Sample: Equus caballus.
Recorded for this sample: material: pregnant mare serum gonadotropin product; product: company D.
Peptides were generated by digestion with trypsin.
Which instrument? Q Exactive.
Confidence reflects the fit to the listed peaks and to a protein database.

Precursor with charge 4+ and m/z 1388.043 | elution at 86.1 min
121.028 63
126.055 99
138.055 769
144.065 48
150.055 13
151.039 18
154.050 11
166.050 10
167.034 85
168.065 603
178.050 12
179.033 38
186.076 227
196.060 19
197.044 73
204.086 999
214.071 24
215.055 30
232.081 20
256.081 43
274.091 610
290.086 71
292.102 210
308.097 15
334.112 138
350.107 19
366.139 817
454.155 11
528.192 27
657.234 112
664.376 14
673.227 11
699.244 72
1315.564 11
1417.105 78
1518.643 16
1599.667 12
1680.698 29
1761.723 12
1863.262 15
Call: no reliable match